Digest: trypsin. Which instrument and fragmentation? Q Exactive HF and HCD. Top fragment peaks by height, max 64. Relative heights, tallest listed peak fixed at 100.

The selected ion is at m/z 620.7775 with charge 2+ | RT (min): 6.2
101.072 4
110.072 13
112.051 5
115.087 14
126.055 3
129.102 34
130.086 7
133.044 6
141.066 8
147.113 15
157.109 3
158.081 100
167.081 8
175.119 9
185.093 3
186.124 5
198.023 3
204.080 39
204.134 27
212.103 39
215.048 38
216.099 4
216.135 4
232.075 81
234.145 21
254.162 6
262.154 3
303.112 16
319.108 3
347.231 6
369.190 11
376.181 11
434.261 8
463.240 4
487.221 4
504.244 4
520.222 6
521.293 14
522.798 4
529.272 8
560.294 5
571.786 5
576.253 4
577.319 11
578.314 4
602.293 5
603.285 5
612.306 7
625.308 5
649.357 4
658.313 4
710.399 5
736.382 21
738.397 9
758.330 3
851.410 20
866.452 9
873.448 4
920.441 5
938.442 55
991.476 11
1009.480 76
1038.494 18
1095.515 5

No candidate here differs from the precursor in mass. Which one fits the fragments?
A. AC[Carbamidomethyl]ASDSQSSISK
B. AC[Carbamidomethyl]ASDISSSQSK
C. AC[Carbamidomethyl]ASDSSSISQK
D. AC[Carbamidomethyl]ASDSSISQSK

Select A (AC[Carbamidomethyl]ASDSQSSISK). b and y ion matches: 12 for A, 8 for B, 8 for C and 9 for D.

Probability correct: 99%
Annotated peaks:
147.113	y1
234.145	y2
347.231	y3
434.261	y4
521.293	y5
649.357	y6
736.382	y7
851.410	y8
938.442	y9
1009.480	y10
232.075	b2
303.112	b3
129.102	y1-H2O
130.086	y1-NH3
216.135	y2-H2O
991.476	y10-H2O
576.253	y11-H2O²⁺
204.080	a2
216.099	int SQ
319.108	int C[Carbamidomethyl]AS
101.072	immonium Q
133.044	immonium C(cam)
Probably co-isolated: RPDQQLQGDGK/2 at m/z 621.32, with y2 204.134, b2 254.162, b3 369.190, y4 376.181, y5 504.244, b5 625.308, b7 866.452, y8 873.448, b9 1038.494, b10 1095.515